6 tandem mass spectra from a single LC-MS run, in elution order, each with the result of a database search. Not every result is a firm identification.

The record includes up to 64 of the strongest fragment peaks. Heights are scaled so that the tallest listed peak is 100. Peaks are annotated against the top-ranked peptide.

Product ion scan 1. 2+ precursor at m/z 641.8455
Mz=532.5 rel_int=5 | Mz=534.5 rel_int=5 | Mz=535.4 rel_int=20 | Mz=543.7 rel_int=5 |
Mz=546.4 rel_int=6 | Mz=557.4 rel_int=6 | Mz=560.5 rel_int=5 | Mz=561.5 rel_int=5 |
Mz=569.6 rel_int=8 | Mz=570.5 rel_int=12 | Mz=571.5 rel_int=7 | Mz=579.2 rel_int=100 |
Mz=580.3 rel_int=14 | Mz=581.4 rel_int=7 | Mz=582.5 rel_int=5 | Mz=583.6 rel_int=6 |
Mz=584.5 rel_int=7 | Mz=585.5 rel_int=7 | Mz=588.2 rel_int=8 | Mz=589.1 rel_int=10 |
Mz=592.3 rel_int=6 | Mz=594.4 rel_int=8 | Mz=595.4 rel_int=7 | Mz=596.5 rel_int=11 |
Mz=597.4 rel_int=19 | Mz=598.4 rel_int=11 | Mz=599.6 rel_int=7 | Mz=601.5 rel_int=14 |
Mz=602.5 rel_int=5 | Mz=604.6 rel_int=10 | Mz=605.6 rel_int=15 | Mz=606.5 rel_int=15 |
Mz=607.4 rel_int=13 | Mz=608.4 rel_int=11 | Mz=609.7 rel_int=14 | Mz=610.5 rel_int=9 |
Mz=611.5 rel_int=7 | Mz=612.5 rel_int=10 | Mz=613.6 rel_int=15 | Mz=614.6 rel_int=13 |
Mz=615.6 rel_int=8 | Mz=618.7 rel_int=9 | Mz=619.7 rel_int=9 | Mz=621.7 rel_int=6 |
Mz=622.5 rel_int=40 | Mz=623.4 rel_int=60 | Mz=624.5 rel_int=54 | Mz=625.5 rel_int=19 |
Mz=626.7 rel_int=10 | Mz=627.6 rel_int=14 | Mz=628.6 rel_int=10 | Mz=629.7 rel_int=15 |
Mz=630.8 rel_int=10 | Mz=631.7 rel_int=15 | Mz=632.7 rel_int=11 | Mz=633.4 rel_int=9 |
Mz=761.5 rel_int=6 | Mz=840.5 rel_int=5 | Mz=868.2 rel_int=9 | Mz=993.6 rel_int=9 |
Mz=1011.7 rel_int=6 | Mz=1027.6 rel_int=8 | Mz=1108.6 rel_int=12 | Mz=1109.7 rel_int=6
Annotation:
ion	m/z
y5	588.2
y10	1027.6
b6	594.4
b10	993.6
b11 +N(deam)	1108.6
Ranking:
- RVPGSPTNLAN(deam)R, 40%
- none of these, 60%
Precursor neutral mass: 1281.676 Da

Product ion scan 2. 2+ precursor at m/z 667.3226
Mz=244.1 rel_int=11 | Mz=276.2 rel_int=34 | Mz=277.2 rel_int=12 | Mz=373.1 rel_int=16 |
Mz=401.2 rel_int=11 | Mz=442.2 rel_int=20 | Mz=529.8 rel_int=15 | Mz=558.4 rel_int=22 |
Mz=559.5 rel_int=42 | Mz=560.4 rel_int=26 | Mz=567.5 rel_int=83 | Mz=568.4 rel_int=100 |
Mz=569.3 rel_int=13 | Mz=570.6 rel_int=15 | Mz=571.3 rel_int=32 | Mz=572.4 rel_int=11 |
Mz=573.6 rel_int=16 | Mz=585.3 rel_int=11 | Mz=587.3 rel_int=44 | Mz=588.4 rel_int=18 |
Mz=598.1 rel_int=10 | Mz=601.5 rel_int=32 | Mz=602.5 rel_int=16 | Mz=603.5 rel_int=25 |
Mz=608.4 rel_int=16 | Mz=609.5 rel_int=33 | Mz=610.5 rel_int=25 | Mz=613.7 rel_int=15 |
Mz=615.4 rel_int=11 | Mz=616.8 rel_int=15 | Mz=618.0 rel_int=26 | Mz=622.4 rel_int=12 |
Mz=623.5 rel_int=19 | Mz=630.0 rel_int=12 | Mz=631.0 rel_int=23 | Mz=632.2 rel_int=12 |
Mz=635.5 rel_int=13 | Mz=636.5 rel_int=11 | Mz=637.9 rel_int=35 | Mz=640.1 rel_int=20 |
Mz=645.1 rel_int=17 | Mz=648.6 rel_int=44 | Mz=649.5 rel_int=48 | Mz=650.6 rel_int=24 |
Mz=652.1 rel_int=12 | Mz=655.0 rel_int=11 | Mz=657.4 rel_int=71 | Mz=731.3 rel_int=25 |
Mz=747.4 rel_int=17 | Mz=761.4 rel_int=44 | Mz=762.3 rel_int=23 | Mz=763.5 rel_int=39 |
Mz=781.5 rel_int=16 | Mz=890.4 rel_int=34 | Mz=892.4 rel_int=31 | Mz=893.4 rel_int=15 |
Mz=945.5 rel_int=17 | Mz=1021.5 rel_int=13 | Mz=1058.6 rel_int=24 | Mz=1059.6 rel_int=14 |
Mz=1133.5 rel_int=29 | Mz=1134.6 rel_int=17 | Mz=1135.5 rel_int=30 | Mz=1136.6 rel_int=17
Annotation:
ion	m/z
y2 +TR	276.2
y5 +P(ox)TI	603.5
y6 +C(cam)	763.5
y7 +E	892.4
y8 +E	1021.5
y9 +N	1135.5
y9++	568.4
y10++ +V	618.0
b4	442.2
b5 +E	571.3
b6 +C(cam)	731.3
b8 +P(ox)T	945.5
b9 +I	1058.6
b5 iso1	572.4
y7 iso1	893.4
b9 iso1	1059.6
y9 iso1	1136.6
Ranking:
- VVNEEC(cam)P(ox)TITR, 70%
- none of these, 30%
Precursor neutral mass: 1332.631 Da

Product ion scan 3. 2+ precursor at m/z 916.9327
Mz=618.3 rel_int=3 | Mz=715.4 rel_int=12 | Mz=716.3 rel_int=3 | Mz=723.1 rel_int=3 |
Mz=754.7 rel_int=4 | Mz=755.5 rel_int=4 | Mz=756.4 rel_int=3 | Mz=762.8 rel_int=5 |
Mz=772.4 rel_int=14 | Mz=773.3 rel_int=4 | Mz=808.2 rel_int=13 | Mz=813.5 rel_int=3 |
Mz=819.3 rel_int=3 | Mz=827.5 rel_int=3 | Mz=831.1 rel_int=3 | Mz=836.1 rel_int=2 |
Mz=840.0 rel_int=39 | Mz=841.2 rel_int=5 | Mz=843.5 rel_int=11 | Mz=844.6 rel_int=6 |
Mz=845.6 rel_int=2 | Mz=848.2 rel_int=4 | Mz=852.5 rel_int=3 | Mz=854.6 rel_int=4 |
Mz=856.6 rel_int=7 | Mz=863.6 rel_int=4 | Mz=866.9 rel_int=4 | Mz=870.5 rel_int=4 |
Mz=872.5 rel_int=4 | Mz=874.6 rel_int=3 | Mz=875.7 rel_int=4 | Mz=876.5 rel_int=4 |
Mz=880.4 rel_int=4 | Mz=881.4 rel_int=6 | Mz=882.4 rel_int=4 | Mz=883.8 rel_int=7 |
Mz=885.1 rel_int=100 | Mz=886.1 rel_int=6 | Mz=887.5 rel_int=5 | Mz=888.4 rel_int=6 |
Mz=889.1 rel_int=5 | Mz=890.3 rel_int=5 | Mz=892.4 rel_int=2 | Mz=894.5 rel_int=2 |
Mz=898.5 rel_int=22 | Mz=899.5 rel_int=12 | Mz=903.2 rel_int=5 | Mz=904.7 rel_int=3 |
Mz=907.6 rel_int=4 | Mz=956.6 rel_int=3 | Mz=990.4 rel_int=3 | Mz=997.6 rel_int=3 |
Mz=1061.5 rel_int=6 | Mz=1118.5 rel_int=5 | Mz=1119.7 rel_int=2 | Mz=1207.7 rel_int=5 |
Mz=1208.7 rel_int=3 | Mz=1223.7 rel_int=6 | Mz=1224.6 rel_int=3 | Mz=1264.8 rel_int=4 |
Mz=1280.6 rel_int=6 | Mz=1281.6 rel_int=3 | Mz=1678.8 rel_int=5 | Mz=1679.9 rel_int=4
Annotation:
ion	m/z
y6	618.3
y7 +P	715.4
y8 +G	772.4
y9 +A	843.5
y10 +L	956.6
y13 +PP(ox)G	1223.7
y14 +G	1280.6
y18	1678.8
y18++	840.0
y19++ +P	888.4
b11	990.4
b12 +A	1061.5
b13 +G	1118.5
y7 iso1	716.3
y8 iso1	773.3
y9 iso1	844.6
b13 iso1	1119.7
y13 iso1	1224.6
y14 iso1	1281.6
y18 iso1	1679.9
Ranking:
- GPPGPM(ox)GPP(ox)GLAGPP(ox)GESGR, 20%
- GPP(ox)GPMGPP(ox)GLAGPP(ox)GESGR, 20%
- GPP(ox)GPM(ox)GPPGLAGPP(ox)GESGR, 15%
- none of these, 45%
Too few site-determining ions to place the modification firmly.
Precursor neutral mass: 1831.851 Da

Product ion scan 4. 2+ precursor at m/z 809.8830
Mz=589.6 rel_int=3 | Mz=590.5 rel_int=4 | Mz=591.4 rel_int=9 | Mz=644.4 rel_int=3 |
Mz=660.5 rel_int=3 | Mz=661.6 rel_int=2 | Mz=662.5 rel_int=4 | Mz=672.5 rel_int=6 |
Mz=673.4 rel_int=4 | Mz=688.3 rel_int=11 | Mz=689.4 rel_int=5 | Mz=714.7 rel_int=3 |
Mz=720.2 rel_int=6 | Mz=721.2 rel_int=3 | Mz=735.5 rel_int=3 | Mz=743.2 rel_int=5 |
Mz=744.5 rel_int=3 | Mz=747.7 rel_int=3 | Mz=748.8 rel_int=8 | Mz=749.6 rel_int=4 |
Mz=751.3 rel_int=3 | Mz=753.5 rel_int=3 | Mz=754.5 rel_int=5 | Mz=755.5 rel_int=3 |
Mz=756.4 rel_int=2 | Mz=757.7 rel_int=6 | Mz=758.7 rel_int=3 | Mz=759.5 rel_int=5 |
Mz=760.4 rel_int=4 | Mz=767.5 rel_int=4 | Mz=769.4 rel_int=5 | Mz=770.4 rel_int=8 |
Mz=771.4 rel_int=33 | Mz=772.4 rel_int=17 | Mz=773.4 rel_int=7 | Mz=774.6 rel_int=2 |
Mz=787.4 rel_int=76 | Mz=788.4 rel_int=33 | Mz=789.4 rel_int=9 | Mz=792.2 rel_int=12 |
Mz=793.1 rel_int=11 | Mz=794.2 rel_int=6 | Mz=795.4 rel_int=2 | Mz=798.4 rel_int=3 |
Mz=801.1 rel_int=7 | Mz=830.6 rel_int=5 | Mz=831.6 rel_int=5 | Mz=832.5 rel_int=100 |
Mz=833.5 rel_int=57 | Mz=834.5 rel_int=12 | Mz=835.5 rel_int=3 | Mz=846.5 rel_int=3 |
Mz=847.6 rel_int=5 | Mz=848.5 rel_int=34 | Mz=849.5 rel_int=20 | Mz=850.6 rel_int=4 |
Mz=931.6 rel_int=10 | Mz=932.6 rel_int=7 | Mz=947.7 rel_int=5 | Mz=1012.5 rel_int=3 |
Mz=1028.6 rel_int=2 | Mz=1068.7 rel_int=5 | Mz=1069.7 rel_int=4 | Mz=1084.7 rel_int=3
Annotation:
ion	m/z
y5	591.4
y7 +GS	735.5
y8 +P(ox)	848.5
y10 +HV	1084.7
b5	672.5
b6 +V	771.4
b9 +P(ox)GS	1028.6
b6-NH3	754.5
a5	644.4
b6-NH3 iso1	755.5
b6 iso1	772.4
y8 iso1	849.5
Ranking:
- YNEQHVP(ox)GSPFTAR, 20%
- YNEQH(ox)VPGSPFTAR, 15%
- none of these, 65%
Too few site-determining ions to place the modification firmly.
Precursor neutral mass: 1617.751 Da

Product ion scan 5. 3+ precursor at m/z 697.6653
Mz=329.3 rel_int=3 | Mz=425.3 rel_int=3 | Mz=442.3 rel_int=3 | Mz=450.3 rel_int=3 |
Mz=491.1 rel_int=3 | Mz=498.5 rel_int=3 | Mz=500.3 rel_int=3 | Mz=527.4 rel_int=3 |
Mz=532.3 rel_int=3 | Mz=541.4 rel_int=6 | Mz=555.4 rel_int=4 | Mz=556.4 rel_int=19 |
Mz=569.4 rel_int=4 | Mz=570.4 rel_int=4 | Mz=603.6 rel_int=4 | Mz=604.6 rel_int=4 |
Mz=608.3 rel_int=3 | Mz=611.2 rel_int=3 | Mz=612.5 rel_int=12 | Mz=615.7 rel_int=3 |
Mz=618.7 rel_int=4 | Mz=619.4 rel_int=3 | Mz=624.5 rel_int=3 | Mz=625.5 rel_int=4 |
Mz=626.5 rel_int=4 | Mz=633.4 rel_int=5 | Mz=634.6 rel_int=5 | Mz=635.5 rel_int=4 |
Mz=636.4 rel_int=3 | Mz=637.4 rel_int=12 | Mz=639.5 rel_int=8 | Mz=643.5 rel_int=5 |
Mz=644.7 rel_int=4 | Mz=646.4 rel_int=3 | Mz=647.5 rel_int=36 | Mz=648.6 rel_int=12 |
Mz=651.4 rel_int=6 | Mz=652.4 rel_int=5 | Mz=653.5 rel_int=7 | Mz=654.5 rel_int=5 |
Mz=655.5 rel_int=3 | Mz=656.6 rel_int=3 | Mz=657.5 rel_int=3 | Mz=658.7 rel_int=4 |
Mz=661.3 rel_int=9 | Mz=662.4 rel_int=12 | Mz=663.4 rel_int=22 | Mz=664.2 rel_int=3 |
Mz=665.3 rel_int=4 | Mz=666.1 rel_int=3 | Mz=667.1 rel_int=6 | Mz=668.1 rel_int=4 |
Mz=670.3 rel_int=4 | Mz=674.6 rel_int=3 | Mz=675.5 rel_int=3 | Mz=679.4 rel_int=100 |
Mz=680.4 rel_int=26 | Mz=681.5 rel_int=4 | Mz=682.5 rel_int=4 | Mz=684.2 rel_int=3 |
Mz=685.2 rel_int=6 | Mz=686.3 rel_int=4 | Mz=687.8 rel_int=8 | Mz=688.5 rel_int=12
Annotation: none made
Ranking: unassigned
Precursor neutral mass: 2089.974 Da

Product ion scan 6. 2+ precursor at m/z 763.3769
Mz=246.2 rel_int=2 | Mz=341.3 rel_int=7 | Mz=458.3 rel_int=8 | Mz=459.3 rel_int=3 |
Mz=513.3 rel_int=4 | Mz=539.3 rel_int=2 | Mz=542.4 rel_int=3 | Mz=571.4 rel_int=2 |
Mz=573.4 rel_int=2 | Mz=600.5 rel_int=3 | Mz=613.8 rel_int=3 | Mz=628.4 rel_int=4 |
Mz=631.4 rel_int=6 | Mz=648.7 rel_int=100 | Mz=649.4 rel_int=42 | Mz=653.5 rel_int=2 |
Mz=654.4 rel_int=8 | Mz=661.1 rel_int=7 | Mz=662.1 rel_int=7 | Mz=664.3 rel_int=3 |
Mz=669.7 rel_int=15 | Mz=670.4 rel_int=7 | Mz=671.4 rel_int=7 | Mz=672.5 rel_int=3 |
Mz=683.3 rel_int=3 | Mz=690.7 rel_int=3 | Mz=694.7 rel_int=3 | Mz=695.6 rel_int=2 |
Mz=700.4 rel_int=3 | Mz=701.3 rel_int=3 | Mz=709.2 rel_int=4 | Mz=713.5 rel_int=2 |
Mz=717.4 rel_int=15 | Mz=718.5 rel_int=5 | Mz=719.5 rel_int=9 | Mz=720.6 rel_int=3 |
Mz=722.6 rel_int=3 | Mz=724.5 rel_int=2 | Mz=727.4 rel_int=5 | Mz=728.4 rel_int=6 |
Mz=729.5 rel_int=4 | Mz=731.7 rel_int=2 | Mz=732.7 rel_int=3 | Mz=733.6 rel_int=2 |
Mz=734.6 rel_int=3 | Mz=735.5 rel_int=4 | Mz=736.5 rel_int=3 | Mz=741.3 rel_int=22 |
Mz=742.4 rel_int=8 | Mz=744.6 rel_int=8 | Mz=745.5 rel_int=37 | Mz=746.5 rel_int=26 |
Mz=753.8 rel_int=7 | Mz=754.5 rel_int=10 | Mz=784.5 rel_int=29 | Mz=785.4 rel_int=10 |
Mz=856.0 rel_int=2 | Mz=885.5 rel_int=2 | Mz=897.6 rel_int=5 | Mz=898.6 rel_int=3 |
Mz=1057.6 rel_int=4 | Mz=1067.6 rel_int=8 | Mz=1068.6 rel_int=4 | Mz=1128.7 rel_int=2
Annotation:
ion	m/z
y2 +AR	246.2
y4 +PD	458.3
y7 +PTQ	784.5
y8 +I	897.6
y9 +C(cam)	1057.6
y10 +A	1128.7
y12++ +PA	648.7
b6	628.4
b7 +I	741.3
b10 +PTQ	1067.6
y6-NH3	670.4
y4 iso1	459.3
b7 iso1	742.4
y7 iso1	785.4
y8 iso1	898.6
b10 iso1	1068.6
Ranking:
- VEPAAC(cam)IPTQPDAR as its M+1 isotope, 99%
Matched intensity: 41%
Cleavages seen: 7 of 13
Organism: Homo sapiens
Precursor neutral mass: 1524.739 Da (M+1 peak)

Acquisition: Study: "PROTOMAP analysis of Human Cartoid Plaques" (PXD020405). In terms of species, the sample is from Homo sapiens. The sample: material: carotid atherosclerotic plaque tissue; clinical group: carotid atherosclerosis; method: SDS-PAGE in-gel tryptic digest, label-free LC-MS/MS; fraction: gel band 1. Protease used: trypsin. Tandem mass spectra were obtained by CID. MS2 resolution: low (0.5 m/z tolerance).